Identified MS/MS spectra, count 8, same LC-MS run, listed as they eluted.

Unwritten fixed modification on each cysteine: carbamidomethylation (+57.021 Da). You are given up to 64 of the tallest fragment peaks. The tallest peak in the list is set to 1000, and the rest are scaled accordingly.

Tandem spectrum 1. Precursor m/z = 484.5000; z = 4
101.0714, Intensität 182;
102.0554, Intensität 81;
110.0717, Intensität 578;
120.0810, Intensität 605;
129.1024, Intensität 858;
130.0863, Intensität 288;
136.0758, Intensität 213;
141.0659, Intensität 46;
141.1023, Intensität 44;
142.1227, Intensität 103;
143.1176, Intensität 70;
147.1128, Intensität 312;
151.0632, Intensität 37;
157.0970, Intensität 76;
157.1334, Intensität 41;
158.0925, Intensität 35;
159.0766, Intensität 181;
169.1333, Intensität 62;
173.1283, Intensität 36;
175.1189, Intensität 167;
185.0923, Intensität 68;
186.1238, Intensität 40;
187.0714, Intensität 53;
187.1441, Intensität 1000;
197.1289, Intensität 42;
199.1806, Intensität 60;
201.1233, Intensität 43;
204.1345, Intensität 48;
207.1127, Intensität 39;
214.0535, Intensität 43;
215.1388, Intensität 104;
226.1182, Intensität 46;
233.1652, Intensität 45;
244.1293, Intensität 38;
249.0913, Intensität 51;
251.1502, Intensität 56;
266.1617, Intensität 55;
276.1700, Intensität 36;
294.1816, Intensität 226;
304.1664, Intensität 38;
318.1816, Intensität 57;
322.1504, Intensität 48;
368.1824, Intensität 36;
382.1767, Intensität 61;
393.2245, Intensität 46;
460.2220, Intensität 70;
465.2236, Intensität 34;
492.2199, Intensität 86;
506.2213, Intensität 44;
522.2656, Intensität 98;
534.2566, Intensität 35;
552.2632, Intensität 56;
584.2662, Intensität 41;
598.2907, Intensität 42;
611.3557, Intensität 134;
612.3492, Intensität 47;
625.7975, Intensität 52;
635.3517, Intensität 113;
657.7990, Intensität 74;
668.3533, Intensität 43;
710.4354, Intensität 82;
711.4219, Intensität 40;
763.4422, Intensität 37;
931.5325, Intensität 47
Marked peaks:
* 147.1128 = y1 +K
* 294.1816 = y2 +F
* 204.1345 = y3++ +I
* 611.3557 = y5 +GF
* 668.3533 = y12++
* 215.1388 = b2 +TI
* 129.1024 = y1-H2O
* 130.0863 = y1-NH3
* 276.1700 = y2-H2O
* 197.1289 = b2-H2O
* 187.1441 = a2
* 141.0659 = int. TG-H2O
* 157.0970 = int. VG
* 159.0766 = int. TG
* 244.1293 = int. KD
* 249.0913 = int. TM[+15.9949]
* 266.1617 = int. HK
* 304.1664 = int. VGF
* 318.1816 = int. GFI
* 110.0717 = imm(H)
* 120.0810 = imm(F)
Rank 1: TITM[+15.9949]HKDSTGHVGFIFK (strong, 90%)
Bond coverage: 6 of 16
Species: Homo sapiens
Observed mass: 1933.971 Da
Residues the ladder does not order: T1-I2, T3-H5, K6-V12, G13-F14

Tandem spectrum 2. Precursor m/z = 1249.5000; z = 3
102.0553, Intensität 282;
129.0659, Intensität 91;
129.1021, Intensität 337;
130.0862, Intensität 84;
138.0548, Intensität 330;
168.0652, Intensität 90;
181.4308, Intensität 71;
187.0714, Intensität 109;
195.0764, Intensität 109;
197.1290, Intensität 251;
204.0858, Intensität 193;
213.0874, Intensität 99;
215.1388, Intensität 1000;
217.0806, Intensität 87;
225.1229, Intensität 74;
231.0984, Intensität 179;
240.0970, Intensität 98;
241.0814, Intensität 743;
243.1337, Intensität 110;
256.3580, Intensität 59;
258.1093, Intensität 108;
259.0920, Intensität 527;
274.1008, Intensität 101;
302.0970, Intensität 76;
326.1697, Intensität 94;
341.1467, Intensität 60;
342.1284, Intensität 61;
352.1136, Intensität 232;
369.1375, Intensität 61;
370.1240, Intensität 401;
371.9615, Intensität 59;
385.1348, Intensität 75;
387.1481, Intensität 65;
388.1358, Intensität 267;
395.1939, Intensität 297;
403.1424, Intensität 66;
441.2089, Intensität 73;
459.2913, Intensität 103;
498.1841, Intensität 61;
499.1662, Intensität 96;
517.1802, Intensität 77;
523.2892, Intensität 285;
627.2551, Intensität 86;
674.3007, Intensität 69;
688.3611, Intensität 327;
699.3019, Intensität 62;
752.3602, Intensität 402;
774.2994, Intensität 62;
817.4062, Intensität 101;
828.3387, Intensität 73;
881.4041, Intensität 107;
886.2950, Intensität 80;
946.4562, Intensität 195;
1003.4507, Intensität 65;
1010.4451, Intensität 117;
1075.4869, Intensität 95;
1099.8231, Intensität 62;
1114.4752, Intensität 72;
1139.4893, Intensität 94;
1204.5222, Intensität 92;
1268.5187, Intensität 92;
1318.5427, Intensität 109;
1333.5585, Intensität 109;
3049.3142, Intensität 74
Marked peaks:
* 395.1939 = y3 +M[+15.9949]TK
* 523.2892 = y4 +K
* 752.3602 = y7 +GGD
* 881.4041 = y8 +E
* 441.2089 = y8++
* 1010.4451 = y9 +E
* 1139.4893 = y10 +E
* 1268.5187 = y11 +E
* 699.3019 = y12++ +E
* 828.3387 = y14++ +EE
* 243.1337 = b2 +EI
* 1003.4507 = b9
* 1318.5427 = b12 +EGE
* 129.1021 = y1-H2O
* 130.0862 = y1-NH3
* 459.2913 = y4-CH4SO
* 688.3611 = y7-CH4SO
* 817.4062 = y8-CH4SO
* 1075.4869 = y10-CH4SO
* 225.1229 = b2-H2O
* 326.1697 = b3-H2O
* 627.2551 = b6-H2O
* 1114.4752 = b10-H2O
* 102.0553 = a1
* 215.1388 = a2
* 274.1008 = int. TDG
* 302.0970 = int. DGE
* 369.1375 = int. EEQ-H2O
* 370.1240 = int. EEE-H2O
* 387.1481 = int. EEQ
* 388.1358 = int. EEE
* 403.1424 = int. TDGE
* 517.1802 = int. EEEE
Rank 1: EITDGEEKTEGEEEQEEEEEEEEEEGGDKM[+15.9949]TK (strong, 90%)
Bond coverage: 12 of 31
Species: Homo sapiens
Observed mass: 3745.478 Da
Residues the ladder does not order: E1-I2, T3-T9, E10-E12, E13-E18, G26-D28, M30-K32

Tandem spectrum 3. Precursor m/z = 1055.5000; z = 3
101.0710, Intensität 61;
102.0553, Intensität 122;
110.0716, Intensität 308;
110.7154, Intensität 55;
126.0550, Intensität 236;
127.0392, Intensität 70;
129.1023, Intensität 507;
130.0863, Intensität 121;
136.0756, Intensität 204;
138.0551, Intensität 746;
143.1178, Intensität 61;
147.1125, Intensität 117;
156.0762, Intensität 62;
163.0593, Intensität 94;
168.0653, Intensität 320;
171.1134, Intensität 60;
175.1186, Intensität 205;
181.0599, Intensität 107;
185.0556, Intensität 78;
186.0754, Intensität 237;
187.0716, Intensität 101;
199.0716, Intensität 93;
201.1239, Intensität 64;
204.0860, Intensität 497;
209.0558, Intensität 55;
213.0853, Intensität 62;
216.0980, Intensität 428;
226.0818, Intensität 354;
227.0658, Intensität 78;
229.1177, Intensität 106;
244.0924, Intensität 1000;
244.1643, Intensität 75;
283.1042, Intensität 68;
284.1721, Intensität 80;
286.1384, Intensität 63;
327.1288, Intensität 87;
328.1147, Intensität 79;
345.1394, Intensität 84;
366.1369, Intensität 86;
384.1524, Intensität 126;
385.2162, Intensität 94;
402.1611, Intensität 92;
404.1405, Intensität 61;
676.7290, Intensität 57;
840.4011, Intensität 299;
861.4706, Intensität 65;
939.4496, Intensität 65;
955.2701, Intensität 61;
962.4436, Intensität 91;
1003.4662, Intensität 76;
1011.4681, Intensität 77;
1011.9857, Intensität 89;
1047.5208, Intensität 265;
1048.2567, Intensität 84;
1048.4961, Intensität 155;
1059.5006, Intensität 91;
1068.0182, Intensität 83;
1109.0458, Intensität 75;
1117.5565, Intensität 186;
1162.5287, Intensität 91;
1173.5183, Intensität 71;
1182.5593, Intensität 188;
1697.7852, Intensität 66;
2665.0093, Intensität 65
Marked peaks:
* 147.1125 = y1 +K
* 284.1721 = y2 +H
* 385.2162 = y3 +T
* 1047.5208 = y9
* 1162.5287 = y10 +D
* 840.4011 = y14++
* 1011.4681 = y17++ +VNE
* 1068.0182 = y18++ +L
* 1117.5565 = y19++ +V
* 244.0924 = b2 +NE
* 345.1394 = b3 +T
* 402.1611 = b4 +G
* 129.1023 = y1-H2O
* 130.0863 = y1-NH3
* 1059.5006 = y18-NH3++
* 1109.0458 = y19-NH3++
* 226.0818 = b2-H2O
* 227.0658 = b2-NH3
* 327.1288 = b3-H2O
* 328.1147 = b3-NH3
* 384.1524 = b4-H2O
* 216.0980 = a2
* 187.0716 = int. GE
* 201.1239 = int. VE-CO
* 229.1177 = int. VE
* 286.1384 = int. EGV
* 101.0710 = imm(Q)
* 102.0553 = imm(E)
* 110.0716 = imm(H)
* 136.0756 = imm(Y)
Rank 1: NETGGGEGVEVLVNEPYEKDGEKGQYTHK as its M+1 isotope (strong, 90%)
Bond coverage: 12 of 28
Species: Homo sapiens
Observed mass: 3163.478 Da (M+1 peak)
Residues the ladder does not order: N1-E2, G5-E10, V13-E15, P16-K19, G21-Y26

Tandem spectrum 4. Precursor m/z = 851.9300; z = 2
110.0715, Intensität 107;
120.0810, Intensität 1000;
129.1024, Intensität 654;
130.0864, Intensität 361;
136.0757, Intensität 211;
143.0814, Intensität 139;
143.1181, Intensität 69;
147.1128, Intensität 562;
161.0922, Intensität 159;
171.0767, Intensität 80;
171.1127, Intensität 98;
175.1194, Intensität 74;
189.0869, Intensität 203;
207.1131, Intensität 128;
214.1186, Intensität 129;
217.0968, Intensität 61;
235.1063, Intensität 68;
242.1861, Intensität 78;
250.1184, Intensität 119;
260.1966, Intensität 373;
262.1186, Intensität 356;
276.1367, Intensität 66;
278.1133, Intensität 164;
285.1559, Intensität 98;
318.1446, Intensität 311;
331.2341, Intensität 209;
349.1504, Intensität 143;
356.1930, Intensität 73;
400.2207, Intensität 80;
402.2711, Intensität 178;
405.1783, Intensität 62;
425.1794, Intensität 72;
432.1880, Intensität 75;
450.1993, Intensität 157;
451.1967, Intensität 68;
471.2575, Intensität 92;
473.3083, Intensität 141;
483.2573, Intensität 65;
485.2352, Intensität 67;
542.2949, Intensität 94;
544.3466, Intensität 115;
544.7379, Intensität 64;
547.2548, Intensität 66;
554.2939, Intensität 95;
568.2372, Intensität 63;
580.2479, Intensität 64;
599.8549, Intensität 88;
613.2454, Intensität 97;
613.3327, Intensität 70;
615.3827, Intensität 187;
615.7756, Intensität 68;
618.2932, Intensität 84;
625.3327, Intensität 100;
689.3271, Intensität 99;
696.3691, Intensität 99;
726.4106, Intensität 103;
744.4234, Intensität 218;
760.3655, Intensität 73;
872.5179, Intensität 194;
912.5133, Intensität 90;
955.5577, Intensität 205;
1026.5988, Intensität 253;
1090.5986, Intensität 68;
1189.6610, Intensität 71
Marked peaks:
* 147.1128 = y1 +K
* 260.1966 = y2 +L
* 331.2341 = y3 +A
* 402.2711 = y4 +A
* 473.3083 = y5 +A
* 544.3466 = y6 +A
* 615.3827 = y7 +A
* 744.4234 = y8 +E
* 872.5179 = y9 +K
* 1090.5986 = y11 +AM[+15.9949]
* 189.0869 = b2 +TS
* 450.1993 = b4 +FN
* 544.7379 = b9++
* 615.7756 = b11++ +AA
* 129.1024 = y1-H2O
* 130.0864 = y1-NH3
* 242.1861 = y2-H2O
* 726.4106 = y8-H2O
* 955.5577 = y10-CH4SO
* 1026.5988 = y11-CH4SO
* 1189.6610 = y12-CH4SO
* 171.0767 = b2-H2O
* 318.1446 = b3-H2O
* 432.1880 = b4-H2O
* 161.0922 = a2
* 143.0814 = int. AA
* 207.1131 = int. SF-CO
* 214.1186 = int. AAA
* 217.0968 = int. SF-H2O
* 235.1063 = int. SF
* 250.1184 = int. NY-CO
* 262.1186 = int. FN
* 276.1367 = int. M[+15.9949]K
* 278.1133 = int. NY
* 285.1559 = int. AAAA
* 349.1504 = int. SFN
* 400.2207 = int. KEAA
* 405.1783 = int. M[+15.9949]KE
* 425.1794 = int. FNY
* 120.0810 = imm(F)
* 136.0757 = imm(Y)
Rank 1: TSFNYAM[+15.9949]KEAAAAALK (very strong, 99%)
Bond coverage: 12 of 15
Species: Homo sapiens
Observed mass: 1701.845 Da
Residues the ladder does not order: T1-S2, F3-N4, A6-M7

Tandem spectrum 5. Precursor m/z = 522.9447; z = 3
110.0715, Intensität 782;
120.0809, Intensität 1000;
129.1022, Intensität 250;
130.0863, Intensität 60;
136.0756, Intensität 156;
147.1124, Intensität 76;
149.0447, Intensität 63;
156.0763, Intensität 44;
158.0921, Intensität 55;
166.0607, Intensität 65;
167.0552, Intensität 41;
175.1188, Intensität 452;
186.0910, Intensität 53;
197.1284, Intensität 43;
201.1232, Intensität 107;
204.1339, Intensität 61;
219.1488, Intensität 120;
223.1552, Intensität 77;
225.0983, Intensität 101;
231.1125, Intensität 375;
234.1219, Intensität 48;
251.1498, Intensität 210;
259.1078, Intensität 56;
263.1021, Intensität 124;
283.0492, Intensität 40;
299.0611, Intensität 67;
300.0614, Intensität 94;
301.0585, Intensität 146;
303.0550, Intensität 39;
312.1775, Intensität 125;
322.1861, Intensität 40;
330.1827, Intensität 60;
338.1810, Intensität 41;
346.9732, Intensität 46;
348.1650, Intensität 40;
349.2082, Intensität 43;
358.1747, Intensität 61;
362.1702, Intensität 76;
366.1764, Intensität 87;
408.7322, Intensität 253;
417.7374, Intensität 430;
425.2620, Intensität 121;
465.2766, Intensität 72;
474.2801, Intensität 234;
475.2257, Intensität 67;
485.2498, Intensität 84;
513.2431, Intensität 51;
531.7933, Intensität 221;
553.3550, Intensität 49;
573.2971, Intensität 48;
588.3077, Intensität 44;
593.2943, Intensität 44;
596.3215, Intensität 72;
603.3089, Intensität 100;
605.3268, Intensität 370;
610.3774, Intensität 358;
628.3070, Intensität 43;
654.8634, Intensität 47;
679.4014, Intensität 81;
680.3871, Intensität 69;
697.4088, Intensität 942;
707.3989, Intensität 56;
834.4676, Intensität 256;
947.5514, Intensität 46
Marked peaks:
* 175.1188 = y1 +R
* 312.1775 = y2 +H
* 425.2620 = y3 +L
* 553.3550 = y4 +K
* 610.3774 = y5 +G
* 697.4088 = y6 +S
* 349.2082 = y6++
* 834.4676 = y7 +H
* 417.7374 = y7++
* 947.5514 = y8 +L
* 474.2801 = y8++
* 531.7933 = y9++ +D
* 605.3268 = y10++ +F
* 654.8634 = y11++ +V
* 259.1078 = b2 +[-17.0265]-QF
* 358.1747 = b3 +V
* 158.0921 = y1-NH3
* 679.4014 = y6-H2O
* 680.3871 = y6-NH3
* 408.7322 = y7-H2O++
* 465.2766 = y8-H2O++
* 596.3215 = y10-H2O++
* 231.1125 = a2
* 330.1827 = a3
* 223.1552 = int. LH-CO
* 225.0983 = int. HS
* 251.1498 = int. LH
* 263.1021 = int. FD
* 338.1810 = int. LHS
* 362.1702 = int. VFD
* 366.1764 = int. DLH
* 513.2431 = int. FDLH
* 110.0715 = imm(H)
* 120.0809 = imm(F)
Rank 1: [-17.0265]-QFVFDLHSGKLHR (very strong, 99%)
Bond coverage: 11 of 12
Species: Homo sapiens
Observed mass: 1565.812 Da
Residues the ladder does not order: Q1-F2

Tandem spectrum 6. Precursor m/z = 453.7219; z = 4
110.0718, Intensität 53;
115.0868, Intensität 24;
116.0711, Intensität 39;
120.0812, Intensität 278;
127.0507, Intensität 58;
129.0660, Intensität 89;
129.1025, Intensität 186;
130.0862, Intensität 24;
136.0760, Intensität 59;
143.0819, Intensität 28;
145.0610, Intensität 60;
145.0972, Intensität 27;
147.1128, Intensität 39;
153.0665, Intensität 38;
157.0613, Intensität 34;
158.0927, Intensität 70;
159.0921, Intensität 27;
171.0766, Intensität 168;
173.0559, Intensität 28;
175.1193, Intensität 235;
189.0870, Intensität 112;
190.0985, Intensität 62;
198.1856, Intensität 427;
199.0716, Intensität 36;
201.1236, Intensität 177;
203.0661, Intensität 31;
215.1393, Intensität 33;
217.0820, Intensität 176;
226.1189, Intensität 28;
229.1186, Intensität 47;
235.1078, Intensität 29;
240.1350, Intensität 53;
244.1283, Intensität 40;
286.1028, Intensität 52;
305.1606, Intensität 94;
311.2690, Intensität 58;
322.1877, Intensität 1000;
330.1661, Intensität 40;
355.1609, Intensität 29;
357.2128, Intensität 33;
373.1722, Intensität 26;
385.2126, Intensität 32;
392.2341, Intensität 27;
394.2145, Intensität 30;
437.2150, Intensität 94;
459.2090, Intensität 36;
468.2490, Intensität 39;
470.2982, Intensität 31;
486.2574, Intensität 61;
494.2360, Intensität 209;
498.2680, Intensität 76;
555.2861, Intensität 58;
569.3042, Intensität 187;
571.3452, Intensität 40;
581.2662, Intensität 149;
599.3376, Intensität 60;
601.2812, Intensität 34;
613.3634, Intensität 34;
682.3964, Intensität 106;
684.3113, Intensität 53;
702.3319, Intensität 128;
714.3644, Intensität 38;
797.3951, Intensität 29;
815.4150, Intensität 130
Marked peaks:
* 175.1193 = y1 +R
* 322.1877 = y2 +F
* 437.2150 = y3 +D
* 494.2360 = y4 +G
* 581.2662 = y5 +S
* 217.0820 = b2 +TD
* 330.1661 = b3 +L
* 459.2090 = b4 +E
* 702.3319 = b6 +KD
* 815.4150 = b7 +I
* 158.0927 = y1-NH3
* 305.1606 = y2-NH3
* 199.0716 = b2-H2O
* 189.0870 = a2
* 127.0507 = int. SG-H2O
* 145.0610 = int. SG
* 173.0559 = int. GD
* 201.1236 = int. IS
* 203.0661 = int. SD
* 229.1186 = int. DL
* 244.1283 = int. KD
* 355.1609 = int. EKD-H2O
* 357.2128 = int. KDI
* 373.1722 = int. EKD
* 470.2982 = int. KDII
* 486.2574 = int. DLEK
* 120.0812 = imm(F)
Rank 1: TDLEKDIISDTSGDFR (very strong, 99%)
Bond coverage: 10 of 15
Observed mass: 1810.858 Da
Residues the ladder does not order: T1-D2, K5-D6, I8-T11

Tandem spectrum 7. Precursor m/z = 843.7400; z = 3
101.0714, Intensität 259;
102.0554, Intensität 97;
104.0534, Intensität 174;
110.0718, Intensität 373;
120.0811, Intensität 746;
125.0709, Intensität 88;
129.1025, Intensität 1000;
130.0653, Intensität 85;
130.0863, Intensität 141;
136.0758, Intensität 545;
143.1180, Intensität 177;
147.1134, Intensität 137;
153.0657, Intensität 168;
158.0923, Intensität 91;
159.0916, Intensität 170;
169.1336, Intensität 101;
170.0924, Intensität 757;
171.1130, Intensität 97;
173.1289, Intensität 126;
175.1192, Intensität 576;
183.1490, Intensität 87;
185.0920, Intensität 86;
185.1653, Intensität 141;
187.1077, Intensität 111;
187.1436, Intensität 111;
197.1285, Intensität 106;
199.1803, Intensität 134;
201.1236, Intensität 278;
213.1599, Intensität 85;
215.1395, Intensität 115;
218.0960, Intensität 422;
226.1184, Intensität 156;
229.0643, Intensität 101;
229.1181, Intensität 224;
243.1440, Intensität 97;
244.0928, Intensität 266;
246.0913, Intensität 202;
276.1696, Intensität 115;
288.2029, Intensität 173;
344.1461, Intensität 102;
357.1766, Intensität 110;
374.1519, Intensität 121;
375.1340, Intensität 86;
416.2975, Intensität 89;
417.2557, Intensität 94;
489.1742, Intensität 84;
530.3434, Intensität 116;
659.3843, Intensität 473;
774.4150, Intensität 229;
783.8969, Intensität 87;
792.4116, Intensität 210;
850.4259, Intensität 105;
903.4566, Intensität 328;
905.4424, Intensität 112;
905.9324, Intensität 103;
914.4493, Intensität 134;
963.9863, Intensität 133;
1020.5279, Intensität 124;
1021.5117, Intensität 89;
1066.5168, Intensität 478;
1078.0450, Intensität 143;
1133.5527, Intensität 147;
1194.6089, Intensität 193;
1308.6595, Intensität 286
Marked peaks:
* 175.1192 = y1 +R
* 417.2557 = y3 +NK
* 530.3434 = y4 +I
* 659.3843 = y5 +E
* 774.4150 = y6 +D
* 903.4566 = y7 +E
* 1066.5168 = y8 +Y
* 1194.6089 = y9 +K
* 1308.6595 = y10 +N
* 792.4116 = y12++ +FK
* 914.4493 = y14++ +ED
* 963.9863 = y15++ +V
* 1020.5279 = y16++ +L
* 1078.0450 = y17++ +D
* 246.0913 = b2 +NM
* 374.1519 = b3 +Q
* 489.1742 = b4 +D
* 158.0923 = y1-NH3
* 783.8969 = y12-NH3++
* 905.4424 = y14-H2O++
* 905.9324 = y14-NH3++
* 1133.5527 = y18-NH3++
* 229.0643 = b2-NH3
* 218.0960 = a2
* 185.1653 = int. LV-CO
* 201.1236 = int. DL-CO
* 213.1599 = int. LV
* 229.1181 = int. DL
* 243.1440 = int. KN
* 244.0928 = int. QD
* 276.1696 = int. FK
* 344.1461 = int. VED
* 357.1766 = int. QDL
* 375.1340 = int. MQD
* 101.0714 = imm(Q)
* 102.0554 = imm(E)
* 104.0534 = imm(M)
* 120.0811 = imm(F)
* 136.0758 = imm(Y)
Rank 1: NMQDLVEDFKNKYEDEINKR as its M+1 isotope (strong, 90%)
Bond coverage: 15 of 19
Species: Homo sapiens
Observed mass: 2528.198 Da (M+1 peak)
Residues the ladder does not order: N1-M2, E7-D8, F9-K10, N18-K19

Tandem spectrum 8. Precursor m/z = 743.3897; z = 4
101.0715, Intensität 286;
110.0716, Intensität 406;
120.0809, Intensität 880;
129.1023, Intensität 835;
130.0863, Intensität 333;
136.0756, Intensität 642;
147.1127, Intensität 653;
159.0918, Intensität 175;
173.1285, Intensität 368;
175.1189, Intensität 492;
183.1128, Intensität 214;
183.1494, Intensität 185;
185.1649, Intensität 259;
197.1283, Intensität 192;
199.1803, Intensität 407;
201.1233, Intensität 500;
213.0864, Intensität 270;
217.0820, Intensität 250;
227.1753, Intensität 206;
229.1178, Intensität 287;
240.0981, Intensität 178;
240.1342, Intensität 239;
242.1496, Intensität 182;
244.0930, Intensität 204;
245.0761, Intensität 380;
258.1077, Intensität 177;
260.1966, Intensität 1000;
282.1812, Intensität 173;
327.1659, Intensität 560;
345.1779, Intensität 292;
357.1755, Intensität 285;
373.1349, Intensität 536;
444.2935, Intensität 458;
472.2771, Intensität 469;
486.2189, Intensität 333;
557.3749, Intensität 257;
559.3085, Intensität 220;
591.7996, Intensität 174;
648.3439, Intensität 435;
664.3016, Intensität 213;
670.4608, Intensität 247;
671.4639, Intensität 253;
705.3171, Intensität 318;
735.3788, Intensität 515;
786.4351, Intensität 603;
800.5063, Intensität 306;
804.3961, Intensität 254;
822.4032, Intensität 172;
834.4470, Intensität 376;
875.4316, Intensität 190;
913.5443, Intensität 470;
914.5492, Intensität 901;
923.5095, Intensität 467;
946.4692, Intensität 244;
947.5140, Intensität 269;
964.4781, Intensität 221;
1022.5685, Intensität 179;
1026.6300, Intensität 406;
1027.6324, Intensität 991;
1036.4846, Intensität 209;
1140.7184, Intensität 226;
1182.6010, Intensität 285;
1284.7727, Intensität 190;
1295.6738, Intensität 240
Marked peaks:
* 147.1127 = y1 +K
* 260.1966 = y2 +I
* 472.2771 = y4 +PD
* 559.3085 = y5 +S
* 786.4351 = y8 +GGL
* 1022.5685 = y10 +VH
* 1182.6010 = y11 +C
* 591.7996 = y11++
* 1295.6738 = y12 +L
* 648.3439 = y12++
* 822.4032 = b7
* 964.4781 = b9 +AA
* 129.1023 = y1-H2O
* 130.0863 = y1-NH3
* 705.3171 = b6-H2O
* 804.3961 = b7-H2O
* 875.4316 = b8-H2O
* 946.4692 = b9-H2O
* 242.1496 = int. VAA
* 373.1349 = int. DEQ
* 486.2189 = int. IDEQ
* 101.0715 = imm(Q)
* 110.0716 = imm(H)
* 120.0809 = imm(F)
Rank 1: VFDM[+15.9949]LTVAALIDEQILCVHGGLSPDIK (strong, 90%)
Bond coverage: 10 of 26
Species: Homo sapiens
Observed mass: 2969.530 Da
Residues the ladder does not order: V1-V7, L10-I15, V18-H19, G20-L22, P24-D25

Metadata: Sample: Homo sapiens. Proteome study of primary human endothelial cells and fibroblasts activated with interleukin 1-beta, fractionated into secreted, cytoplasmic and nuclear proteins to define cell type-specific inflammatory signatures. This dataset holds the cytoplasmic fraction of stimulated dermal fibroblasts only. Conditions of this sample: material: primary fibroblasts; treatment: interleukin 1-beta; extract: cytoplasmic fraction; method: Q Exactive, data-dependent, label-free. Peptides were generated by digestion with trypsin. Fragmentation = HCD.